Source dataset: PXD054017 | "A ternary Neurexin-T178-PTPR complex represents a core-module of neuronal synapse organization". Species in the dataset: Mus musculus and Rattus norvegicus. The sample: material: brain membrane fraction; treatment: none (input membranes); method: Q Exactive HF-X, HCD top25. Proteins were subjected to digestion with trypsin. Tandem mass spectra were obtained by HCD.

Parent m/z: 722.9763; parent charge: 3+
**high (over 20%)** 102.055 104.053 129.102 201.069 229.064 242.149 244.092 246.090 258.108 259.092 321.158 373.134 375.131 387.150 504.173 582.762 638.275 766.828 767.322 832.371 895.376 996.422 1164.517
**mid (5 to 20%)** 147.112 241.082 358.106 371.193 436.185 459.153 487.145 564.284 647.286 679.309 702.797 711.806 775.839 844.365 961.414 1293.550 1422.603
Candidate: MNEEIQEEPATSEDKDC[+71.0371]K, 0.90
Modifications: propionamide on C17
Molecular formula: C86H139N23O38S2
Calculated monoisotopic mass: 2165.9093 Da
Error: -1.0 ppm
Matched intensity: 95%
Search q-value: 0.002
Fragment assignments: y10 = 1164.52, M immonium = 104.05, y2 = 321.16, b2 = 246.09, y10++ = 582.76, y13-NH3++ = 767.32, y7 = 895.38, y8 = 996.42, b4 = 504.17, internal EE = 259.09, internal NE = 244.09, b3 = 375.13, internal NEE = 373.13, internal IQ = 242.15, y14++ = 832.37, b2-NH3 = 229.06, y13-H2O++ = 766.83, E immonium = 102.06, internal QE = 258.11, y1-H2O = 129.10, internal QEE = 387.15, y11-H2O++ = 638.28, y4 = 564.28, b4-NH3 = 487.15, y13++ = 775.84, y1 = 147.11, internal EE-H2O = 241.08, internal EIQ = 371.19, b3-NH3 = 358.11, y12 = 1422.60, y11 = 1293.55, y5 = 679.31, y12-H2O++ = 702.80, y12++ = 711.81, y3 = 436.19, y16++ = 961.41, y11++ = 647.29